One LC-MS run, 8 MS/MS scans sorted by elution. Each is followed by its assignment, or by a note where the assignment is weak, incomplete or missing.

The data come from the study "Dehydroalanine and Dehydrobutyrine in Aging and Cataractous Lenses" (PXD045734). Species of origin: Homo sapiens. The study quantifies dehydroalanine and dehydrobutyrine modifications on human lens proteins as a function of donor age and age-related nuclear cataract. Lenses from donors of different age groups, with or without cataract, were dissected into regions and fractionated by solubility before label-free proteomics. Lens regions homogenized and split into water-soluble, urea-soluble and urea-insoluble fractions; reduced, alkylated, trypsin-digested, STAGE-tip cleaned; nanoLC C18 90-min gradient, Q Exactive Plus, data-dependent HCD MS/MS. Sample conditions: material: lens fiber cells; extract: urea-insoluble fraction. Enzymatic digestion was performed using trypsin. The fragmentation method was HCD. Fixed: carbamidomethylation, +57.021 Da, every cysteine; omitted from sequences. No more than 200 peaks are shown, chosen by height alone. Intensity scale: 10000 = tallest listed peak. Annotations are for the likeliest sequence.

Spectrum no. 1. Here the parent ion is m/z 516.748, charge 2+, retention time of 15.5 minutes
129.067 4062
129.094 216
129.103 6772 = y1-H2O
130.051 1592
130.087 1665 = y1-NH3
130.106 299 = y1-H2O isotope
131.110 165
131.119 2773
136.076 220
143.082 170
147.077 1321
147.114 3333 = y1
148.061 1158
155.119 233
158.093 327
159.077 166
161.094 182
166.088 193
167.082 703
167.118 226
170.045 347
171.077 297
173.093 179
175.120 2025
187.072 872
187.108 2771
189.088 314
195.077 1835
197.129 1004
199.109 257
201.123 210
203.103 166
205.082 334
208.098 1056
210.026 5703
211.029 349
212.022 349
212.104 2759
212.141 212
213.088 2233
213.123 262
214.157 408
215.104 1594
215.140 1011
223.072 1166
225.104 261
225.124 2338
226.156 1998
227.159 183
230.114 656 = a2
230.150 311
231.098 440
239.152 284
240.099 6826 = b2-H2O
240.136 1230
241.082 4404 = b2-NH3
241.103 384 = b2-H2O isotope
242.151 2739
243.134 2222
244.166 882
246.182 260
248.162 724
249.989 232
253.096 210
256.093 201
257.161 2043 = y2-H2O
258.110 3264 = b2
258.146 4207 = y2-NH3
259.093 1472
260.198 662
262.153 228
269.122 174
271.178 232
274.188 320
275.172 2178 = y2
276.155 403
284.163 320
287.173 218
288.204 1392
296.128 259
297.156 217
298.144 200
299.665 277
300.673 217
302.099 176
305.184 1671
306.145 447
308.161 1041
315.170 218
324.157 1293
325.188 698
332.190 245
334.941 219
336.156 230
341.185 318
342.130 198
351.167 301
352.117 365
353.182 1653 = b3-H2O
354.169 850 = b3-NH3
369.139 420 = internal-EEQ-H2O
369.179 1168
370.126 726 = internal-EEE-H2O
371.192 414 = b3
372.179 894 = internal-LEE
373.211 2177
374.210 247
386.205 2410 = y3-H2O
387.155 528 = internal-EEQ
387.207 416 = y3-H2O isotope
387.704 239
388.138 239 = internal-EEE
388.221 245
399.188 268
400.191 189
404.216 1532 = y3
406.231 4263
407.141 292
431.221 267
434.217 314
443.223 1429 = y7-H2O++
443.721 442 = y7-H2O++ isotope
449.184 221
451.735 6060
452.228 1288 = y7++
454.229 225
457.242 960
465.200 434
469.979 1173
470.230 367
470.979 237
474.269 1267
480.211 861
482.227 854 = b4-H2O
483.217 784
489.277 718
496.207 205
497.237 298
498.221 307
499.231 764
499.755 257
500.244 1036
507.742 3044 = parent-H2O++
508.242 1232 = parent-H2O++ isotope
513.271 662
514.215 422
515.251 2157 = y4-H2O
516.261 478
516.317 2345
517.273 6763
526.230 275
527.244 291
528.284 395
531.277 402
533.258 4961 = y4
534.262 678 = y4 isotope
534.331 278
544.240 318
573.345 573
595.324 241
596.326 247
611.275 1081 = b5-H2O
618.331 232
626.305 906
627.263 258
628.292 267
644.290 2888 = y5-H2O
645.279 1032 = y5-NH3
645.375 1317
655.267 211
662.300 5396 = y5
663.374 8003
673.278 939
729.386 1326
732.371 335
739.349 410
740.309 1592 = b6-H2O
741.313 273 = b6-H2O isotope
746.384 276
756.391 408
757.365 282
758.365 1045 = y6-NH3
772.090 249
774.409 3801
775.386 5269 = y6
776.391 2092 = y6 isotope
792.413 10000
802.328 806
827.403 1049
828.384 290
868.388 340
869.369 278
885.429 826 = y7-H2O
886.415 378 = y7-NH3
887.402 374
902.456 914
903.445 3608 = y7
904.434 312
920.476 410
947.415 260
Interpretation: Q[Deamidated]QLEEEQK
Chance of being right: 70%
Lower-ranked matches: QQ[Deamidated]LEEEQK, 30%
Too few site-determining ions to place the modification firmly.
Species: Homo sapiens

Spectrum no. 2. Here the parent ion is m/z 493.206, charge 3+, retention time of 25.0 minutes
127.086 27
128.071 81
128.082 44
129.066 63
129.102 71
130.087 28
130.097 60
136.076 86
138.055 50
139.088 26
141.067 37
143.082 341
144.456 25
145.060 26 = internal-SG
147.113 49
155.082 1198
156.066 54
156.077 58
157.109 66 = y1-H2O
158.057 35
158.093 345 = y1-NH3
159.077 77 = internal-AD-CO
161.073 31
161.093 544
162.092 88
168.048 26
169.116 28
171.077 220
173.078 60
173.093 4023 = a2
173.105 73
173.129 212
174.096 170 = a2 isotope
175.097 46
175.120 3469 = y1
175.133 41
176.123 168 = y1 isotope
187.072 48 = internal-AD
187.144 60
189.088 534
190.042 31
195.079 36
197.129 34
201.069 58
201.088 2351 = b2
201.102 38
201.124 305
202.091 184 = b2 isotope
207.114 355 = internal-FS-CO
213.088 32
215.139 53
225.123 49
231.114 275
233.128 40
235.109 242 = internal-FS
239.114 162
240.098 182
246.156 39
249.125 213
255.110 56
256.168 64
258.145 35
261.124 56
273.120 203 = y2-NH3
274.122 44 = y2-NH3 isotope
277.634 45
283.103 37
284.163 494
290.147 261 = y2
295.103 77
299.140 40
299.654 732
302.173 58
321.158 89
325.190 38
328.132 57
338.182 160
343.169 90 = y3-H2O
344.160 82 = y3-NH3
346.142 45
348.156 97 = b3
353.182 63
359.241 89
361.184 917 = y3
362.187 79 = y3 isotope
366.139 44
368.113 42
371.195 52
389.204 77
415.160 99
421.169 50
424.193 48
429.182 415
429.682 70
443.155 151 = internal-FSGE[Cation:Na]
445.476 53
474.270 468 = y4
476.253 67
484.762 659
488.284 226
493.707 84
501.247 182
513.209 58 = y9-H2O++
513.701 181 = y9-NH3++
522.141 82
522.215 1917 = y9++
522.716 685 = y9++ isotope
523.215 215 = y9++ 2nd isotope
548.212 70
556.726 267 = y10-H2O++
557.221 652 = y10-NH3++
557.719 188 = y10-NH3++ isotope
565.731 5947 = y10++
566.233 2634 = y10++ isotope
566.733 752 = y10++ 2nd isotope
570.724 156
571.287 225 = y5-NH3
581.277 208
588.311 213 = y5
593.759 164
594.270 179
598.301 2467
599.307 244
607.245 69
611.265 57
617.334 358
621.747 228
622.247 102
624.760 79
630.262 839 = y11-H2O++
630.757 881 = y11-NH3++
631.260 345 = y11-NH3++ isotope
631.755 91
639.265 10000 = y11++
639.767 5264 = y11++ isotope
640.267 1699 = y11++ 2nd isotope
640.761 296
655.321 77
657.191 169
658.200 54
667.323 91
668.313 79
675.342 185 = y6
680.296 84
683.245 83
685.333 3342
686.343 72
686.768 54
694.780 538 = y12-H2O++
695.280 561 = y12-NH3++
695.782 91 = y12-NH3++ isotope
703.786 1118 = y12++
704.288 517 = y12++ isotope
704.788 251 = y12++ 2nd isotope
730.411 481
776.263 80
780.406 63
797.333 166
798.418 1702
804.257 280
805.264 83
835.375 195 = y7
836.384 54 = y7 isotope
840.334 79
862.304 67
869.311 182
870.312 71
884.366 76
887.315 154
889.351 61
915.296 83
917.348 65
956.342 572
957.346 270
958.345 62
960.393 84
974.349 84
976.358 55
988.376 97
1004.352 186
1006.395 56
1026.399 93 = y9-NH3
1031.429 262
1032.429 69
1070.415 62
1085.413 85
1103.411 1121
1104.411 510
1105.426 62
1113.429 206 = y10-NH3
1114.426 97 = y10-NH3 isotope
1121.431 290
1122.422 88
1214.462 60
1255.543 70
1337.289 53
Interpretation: AEFSGECSNLADR and a sodium ion in place of a proton (+21.982 Da), position not fixed by the fragments
Chance of being right: 90%
Species: Homo sapiens

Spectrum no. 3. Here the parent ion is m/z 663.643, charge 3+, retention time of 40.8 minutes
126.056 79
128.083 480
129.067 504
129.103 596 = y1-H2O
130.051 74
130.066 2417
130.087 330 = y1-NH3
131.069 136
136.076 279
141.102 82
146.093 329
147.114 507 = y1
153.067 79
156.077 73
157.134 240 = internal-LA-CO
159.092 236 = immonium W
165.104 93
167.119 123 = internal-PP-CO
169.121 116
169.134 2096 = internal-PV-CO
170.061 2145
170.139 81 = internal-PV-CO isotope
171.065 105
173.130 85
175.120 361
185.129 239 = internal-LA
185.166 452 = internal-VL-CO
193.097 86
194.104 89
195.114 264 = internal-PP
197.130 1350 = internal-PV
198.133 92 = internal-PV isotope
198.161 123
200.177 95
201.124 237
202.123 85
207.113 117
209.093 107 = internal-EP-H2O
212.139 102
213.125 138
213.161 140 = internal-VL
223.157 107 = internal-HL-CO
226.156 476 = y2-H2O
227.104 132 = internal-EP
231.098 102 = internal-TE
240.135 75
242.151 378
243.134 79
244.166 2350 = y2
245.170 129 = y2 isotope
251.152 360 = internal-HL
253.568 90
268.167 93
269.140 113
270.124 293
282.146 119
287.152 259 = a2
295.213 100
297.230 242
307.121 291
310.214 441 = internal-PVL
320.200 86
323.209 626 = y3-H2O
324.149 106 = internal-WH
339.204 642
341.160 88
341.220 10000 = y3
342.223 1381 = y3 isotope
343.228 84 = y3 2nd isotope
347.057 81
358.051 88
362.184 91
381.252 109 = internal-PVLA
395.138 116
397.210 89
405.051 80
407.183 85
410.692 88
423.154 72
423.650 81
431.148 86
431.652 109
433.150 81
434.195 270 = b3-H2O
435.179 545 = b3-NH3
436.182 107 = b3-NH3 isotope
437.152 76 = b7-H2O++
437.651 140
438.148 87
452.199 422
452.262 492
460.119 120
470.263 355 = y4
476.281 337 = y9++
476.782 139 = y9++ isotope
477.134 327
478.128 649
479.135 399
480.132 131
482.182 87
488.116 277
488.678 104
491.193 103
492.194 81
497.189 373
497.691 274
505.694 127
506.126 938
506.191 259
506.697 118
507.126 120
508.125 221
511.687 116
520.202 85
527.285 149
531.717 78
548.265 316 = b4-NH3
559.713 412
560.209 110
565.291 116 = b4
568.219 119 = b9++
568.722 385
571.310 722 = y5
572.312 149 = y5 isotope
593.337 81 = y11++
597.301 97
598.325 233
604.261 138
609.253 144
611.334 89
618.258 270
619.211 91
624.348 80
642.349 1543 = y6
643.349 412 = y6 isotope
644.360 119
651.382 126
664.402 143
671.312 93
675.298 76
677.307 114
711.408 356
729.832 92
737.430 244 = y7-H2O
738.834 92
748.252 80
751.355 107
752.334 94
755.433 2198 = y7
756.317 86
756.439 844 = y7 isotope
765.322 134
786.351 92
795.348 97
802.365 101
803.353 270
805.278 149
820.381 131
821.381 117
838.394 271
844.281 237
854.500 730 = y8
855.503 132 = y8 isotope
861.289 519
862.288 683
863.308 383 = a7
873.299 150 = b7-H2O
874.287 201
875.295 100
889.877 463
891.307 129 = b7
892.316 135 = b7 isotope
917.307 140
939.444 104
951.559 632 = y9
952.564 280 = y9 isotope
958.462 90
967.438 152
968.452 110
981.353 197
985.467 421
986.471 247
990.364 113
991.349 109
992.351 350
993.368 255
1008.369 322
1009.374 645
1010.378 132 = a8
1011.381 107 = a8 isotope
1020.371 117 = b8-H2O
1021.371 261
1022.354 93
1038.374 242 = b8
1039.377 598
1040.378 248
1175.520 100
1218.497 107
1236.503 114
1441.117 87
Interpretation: QWHLEGSFPVLATEPPK and an iron(III) ion in place of three protons (+52.911 Da), position not fixed by the fragments
Chance of being right: 90%
Species: Homo sapiens

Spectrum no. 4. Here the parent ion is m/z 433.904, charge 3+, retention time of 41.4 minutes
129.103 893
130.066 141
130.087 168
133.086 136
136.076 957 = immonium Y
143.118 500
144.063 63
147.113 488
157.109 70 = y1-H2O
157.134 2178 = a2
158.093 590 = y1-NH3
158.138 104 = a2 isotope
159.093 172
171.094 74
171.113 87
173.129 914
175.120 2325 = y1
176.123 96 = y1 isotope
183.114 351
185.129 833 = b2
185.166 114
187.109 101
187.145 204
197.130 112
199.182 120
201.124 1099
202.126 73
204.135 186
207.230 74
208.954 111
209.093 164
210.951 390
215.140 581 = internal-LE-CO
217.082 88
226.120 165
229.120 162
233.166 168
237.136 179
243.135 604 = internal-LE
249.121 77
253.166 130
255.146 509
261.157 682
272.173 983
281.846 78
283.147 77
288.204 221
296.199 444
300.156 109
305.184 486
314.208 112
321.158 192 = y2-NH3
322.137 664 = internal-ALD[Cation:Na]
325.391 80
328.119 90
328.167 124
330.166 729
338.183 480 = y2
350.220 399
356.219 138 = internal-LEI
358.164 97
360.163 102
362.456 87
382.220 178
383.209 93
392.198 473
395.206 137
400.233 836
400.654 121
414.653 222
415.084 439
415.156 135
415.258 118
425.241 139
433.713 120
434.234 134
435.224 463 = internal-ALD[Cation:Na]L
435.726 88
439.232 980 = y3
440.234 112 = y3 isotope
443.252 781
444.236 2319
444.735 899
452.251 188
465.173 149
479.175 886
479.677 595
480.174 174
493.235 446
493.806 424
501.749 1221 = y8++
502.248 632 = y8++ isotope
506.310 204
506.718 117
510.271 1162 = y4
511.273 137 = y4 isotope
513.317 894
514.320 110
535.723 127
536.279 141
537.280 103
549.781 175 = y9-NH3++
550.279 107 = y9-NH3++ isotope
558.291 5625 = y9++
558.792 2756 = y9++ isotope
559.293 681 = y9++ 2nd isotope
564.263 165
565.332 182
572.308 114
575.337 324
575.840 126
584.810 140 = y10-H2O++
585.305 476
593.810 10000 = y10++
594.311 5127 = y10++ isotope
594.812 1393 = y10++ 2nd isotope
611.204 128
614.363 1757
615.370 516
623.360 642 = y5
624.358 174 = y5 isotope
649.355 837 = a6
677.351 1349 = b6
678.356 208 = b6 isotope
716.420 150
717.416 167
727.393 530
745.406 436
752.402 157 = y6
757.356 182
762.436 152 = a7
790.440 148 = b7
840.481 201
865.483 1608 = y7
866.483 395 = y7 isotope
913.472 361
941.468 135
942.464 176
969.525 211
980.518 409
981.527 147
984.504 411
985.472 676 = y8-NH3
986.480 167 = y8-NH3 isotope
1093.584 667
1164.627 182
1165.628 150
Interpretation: LALDLEIATYR with a sodium ion in place of a proton (+21.982 Da); the site is not settled
Chance of being right: 85%

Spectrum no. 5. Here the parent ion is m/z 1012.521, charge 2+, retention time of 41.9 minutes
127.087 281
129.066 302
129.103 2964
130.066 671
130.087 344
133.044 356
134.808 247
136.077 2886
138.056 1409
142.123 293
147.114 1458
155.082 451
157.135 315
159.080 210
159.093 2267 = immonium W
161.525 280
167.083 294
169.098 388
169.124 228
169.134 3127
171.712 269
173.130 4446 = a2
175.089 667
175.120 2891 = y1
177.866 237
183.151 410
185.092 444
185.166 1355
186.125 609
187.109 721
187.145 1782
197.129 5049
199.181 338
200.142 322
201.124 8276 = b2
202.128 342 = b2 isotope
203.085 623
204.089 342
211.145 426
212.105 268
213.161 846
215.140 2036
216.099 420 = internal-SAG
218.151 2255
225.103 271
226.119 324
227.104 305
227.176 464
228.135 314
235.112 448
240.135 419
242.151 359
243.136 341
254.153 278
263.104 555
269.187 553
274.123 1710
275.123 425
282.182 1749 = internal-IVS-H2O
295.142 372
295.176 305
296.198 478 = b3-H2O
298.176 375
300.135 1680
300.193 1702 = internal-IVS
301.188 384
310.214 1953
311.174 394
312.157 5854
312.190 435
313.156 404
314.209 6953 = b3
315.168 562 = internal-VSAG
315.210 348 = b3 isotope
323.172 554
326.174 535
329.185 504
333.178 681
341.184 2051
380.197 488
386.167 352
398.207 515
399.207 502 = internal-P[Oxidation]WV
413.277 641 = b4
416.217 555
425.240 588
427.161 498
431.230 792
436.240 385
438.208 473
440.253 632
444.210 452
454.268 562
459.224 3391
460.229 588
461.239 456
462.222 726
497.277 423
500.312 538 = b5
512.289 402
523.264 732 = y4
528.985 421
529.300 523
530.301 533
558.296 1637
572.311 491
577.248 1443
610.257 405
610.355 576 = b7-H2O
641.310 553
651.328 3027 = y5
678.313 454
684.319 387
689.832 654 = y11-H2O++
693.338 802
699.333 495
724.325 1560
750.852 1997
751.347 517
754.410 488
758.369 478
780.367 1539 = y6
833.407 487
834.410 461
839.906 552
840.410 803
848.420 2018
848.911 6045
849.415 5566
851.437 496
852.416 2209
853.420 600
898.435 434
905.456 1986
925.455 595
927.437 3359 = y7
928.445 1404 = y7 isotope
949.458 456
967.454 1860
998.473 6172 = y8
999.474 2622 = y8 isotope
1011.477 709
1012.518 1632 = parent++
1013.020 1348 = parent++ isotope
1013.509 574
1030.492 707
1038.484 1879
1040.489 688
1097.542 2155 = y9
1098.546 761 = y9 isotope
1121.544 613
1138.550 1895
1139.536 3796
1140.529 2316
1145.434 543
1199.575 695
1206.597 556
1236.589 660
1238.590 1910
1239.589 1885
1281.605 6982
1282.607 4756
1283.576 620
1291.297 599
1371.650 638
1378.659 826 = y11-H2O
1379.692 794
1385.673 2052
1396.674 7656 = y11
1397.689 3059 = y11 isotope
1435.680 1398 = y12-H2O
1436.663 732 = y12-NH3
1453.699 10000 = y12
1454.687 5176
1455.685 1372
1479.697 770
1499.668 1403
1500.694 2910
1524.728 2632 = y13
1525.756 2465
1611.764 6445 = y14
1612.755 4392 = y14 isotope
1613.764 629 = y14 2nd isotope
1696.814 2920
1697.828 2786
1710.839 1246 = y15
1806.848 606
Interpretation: SIIVSAGP[Oxidation]WVAFEQSNFR
Chance of being right: 45%
Lower-ranked matches: SIIVSAGPW[Oxidation]VAFEQSNFR, 30%
Too few site-determining ions to place the modification firmly.

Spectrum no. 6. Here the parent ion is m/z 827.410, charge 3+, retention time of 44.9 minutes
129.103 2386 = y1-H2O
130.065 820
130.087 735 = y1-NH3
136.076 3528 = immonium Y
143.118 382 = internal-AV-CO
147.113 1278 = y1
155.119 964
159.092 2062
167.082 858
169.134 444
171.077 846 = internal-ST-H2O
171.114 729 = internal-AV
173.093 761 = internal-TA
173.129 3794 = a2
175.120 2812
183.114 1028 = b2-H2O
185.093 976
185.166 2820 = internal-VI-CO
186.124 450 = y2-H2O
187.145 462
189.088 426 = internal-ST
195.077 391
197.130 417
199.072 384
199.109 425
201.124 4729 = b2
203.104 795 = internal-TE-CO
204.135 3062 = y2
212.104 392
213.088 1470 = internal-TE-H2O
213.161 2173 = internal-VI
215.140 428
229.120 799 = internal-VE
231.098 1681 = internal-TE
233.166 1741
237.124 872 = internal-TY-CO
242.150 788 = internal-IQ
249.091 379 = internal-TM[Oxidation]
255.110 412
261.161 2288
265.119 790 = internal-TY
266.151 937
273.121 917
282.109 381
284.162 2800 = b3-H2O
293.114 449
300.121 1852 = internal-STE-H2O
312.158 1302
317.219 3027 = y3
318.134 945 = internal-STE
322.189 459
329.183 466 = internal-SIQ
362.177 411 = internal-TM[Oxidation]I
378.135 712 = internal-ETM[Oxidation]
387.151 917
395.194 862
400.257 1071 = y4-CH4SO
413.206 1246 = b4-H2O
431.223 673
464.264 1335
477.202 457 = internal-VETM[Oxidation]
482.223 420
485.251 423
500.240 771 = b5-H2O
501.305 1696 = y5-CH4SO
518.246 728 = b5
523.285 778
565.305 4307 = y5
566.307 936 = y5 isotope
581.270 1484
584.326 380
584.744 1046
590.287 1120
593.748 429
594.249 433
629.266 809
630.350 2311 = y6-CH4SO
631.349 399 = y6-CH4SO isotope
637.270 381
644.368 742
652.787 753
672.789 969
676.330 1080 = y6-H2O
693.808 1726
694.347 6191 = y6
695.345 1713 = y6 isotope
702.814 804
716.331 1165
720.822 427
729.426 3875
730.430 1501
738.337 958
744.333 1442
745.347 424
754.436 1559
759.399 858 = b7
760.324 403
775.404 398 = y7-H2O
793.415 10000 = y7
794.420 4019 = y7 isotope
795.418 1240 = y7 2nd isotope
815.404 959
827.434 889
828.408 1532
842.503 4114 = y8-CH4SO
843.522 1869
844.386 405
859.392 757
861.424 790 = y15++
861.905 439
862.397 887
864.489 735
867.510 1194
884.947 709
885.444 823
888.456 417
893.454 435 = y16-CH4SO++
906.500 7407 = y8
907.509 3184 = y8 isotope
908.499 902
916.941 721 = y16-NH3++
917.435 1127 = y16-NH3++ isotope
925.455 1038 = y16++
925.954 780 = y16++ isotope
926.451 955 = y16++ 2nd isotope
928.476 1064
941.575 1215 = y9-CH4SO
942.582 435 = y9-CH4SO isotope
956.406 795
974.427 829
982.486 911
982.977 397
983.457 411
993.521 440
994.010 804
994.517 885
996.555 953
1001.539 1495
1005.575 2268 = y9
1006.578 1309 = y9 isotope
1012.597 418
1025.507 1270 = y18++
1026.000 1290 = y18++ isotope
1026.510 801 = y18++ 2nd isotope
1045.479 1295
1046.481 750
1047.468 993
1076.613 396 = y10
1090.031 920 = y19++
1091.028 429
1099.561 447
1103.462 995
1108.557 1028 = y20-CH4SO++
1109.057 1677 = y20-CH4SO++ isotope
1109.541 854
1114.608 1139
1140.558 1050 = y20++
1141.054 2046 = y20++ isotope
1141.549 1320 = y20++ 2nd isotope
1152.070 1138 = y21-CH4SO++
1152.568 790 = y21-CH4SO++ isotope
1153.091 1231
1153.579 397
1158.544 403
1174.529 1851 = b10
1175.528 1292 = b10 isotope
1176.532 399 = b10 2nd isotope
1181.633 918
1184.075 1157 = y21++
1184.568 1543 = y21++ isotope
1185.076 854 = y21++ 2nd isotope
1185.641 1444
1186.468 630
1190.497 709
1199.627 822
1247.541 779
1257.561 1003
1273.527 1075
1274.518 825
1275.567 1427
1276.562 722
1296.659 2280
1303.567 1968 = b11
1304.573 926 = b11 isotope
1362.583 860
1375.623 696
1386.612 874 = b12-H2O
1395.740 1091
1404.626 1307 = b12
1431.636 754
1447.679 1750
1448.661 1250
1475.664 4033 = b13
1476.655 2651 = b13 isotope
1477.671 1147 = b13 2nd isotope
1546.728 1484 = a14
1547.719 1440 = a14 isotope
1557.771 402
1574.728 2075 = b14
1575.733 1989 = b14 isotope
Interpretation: ISTESIQTYEETAVIVETM[Oxidation]IGK plus a sodium ion in place of a proton (+21.982 Da), site not determined
Chance of being right: 90%
Species: Homo sapiens

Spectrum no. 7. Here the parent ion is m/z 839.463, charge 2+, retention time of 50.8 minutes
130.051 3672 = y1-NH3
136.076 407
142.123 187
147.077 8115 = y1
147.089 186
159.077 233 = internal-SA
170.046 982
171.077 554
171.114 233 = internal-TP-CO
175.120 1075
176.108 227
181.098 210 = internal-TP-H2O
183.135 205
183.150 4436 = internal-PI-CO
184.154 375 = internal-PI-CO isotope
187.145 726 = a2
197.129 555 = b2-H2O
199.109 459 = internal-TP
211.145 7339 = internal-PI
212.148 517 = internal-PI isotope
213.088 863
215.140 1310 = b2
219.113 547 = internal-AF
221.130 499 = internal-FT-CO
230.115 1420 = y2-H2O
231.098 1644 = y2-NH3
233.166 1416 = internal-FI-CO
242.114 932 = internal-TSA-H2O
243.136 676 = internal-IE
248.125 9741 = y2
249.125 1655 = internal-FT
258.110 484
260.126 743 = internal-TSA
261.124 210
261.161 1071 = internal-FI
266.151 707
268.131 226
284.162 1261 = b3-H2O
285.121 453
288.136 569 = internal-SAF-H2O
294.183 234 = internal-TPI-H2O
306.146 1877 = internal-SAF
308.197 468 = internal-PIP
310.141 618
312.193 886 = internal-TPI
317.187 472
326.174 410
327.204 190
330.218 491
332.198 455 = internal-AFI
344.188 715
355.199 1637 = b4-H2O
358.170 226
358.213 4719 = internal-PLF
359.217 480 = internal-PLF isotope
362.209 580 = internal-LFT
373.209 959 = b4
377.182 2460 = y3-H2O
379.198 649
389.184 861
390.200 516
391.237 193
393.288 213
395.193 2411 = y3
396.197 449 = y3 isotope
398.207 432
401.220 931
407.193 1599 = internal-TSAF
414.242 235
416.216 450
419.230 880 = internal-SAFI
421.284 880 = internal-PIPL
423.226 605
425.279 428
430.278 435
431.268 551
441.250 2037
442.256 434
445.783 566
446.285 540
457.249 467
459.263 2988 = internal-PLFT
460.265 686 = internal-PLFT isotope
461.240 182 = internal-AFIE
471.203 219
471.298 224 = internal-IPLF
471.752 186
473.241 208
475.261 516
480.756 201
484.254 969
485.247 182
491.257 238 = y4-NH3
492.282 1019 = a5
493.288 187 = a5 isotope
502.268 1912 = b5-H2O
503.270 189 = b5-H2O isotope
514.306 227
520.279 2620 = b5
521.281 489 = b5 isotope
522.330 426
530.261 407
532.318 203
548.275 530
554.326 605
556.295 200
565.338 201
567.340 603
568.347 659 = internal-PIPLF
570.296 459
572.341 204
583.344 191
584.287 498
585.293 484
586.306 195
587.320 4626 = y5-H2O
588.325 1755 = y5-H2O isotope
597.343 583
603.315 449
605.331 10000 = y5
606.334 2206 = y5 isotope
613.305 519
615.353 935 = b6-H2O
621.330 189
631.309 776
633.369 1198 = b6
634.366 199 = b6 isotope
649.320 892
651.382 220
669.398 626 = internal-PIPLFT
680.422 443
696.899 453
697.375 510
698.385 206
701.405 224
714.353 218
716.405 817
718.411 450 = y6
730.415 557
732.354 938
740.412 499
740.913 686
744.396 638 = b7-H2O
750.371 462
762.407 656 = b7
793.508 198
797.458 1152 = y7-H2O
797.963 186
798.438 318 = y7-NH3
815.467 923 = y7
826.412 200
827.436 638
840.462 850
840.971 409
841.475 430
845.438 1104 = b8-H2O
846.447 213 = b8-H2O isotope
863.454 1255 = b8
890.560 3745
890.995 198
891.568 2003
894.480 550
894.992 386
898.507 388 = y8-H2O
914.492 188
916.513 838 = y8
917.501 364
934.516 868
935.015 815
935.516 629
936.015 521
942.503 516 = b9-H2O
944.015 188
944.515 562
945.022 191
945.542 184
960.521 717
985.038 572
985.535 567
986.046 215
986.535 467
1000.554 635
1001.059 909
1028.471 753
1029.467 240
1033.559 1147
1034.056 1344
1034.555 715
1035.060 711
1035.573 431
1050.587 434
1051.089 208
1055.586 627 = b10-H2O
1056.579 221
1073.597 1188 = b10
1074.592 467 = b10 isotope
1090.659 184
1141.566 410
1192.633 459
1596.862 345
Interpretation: LTSAFIETPIPLFTQ
Chance of being right: 99%
Cleavages seen: 11 of 14; Species: Homo sapiens; Peptide ends: one end was not made by the enzyme; Stretches of unproven order: L1-T2, S3-A4, P11-L12

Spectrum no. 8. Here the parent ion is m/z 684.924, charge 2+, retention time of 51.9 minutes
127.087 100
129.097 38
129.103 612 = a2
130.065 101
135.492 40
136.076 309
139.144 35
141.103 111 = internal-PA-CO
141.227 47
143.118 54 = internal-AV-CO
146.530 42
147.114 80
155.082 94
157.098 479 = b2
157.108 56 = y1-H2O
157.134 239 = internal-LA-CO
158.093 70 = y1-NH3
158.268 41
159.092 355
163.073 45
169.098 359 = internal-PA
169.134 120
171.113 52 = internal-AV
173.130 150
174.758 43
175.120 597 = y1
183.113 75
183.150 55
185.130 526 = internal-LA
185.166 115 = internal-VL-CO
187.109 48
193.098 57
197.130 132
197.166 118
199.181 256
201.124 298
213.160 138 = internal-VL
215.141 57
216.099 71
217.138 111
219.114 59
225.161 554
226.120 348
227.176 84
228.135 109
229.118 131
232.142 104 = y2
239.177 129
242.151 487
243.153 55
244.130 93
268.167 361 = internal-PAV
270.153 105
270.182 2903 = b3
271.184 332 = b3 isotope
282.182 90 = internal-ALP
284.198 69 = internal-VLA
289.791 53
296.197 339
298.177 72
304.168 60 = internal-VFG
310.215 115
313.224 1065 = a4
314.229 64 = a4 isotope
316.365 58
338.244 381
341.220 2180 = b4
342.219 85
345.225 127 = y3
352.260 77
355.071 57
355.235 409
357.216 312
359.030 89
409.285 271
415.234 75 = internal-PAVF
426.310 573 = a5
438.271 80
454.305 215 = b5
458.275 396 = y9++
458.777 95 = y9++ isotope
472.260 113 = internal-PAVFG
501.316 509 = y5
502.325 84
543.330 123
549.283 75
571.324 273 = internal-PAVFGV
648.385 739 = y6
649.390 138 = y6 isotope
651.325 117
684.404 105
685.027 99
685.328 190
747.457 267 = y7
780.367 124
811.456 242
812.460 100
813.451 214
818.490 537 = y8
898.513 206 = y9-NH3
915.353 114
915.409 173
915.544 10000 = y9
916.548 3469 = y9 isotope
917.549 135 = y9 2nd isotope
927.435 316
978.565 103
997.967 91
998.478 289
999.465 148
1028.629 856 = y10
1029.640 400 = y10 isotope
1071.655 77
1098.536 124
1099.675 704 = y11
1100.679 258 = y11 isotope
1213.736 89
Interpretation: GVLALPAVFGVLGR
Chance of being right: 99%
Cleavages seen: 11 of 13; Species: Homo sapiens; Peptide ends: one end was not made by the enzyme; Stretches of unproven order: G1-V2, G10-V11